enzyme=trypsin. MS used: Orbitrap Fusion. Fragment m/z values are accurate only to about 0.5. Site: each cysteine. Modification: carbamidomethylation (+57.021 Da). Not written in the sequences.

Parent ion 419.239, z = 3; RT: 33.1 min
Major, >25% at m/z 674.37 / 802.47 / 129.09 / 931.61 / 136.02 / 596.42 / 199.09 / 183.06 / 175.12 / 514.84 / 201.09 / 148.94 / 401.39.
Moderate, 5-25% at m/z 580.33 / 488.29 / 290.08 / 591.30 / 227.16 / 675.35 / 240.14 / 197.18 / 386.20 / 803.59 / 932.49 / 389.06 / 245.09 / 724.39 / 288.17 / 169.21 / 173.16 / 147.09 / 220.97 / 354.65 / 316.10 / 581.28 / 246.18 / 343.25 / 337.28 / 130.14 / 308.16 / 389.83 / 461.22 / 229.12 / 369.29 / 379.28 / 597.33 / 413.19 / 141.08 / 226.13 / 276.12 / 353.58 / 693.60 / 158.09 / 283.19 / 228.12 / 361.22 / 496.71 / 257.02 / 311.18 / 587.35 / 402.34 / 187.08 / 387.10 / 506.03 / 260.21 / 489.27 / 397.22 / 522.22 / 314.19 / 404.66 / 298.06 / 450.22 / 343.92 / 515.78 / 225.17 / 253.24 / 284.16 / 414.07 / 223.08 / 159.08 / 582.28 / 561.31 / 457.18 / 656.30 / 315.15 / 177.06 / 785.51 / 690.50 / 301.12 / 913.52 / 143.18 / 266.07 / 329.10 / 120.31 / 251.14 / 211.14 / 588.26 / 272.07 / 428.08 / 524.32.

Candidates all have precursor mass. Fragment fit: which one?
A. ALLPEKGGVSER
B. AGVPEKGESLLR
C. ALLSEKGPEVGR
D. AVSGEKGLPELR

B.

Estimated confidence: 99%
Ions assigned: y1 175.12, y2 288.17, y3 401.39, y4 488.29, y6 674.37, y7 802.47, y8 931.61, y9²⁺ 514.84, b2 129.09, y1-NH3 158.09, y8-H2O 913.52, y3 isotope 402.34, y4 isotope 489.27, y6 isotope 675.35, y7 isotope 803.59, y8 isotope 932.49